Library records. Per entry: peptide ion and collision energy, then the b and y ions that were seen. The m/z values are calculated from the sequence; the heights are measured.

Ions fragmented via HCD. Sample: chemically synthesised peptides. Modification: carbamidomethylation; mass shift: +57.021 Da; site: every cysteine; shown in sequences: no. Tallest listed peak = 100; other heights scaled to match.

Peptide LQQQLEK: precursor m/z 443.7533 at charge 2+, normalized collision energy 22
[
(645.357 100) = y5
(242.150 50) = b2
(773.415 21) = y6
(387.211 17) = y6²⁺
(147.113 12) = y1
(740.394 9) = b6
(517.298 7) = y4
(276.155 6) = y2
(611.351 5) = b5
(498.267 5) = b4
(370.208 5) = b3
]

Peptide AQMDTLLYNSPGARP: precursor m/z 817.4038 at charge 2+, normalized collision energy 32
[
(861.421 100) = y8
(974.505 82) = y9
(200.103 46) = b2
(698.358 45) = y7
(1434.705 39) = y13
(497.283 34) = y5
(1087.589 33) = y10
(1303.664 31) = y12
(1188.637 29) = y11
(584.315 27) = y6
(660.302 8) = b6
(547.218 5) = b5
(446.170 5) = b4
(331.143 5) = b3
(773.386 4) = b7
(272.172 4) = y2
(400.230 3) = y4
(343.209 1) = y3
(936.450 1) = b8
]

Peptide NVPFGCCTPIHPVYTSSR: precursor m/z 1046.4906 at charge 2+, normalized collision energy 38
[
(809.415 100) = y7
(1156.611 53) = y10
(946.474 28) = y8
(175.119 11) = y1
(450.231 10) = y4
(1257.659 9) = y11
(613.294 9) = y5
(939.935 9) = y16²⁺
(1417.689 8) = y12
(214.119 8) = b2
(712.362 4) = y6
(349.183 3) = y3
(262.151 3) = y2
(311.171 2) = b3
]

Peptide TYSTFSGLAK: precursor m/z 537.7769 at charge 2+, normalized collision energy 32
[
(810.436 100) = y8
(265.118 19) = b2
(723.404 18) = y7
(622.356 16) = y6
(475.287 12) = y5
(388.255 7) = y4
(218.150 7) = y2
(973.499 4) = y9
(331.234 3) = y3
(147.113 3) = y1
(352.150 2) = b3
(311.682 1) = y6²⁺
]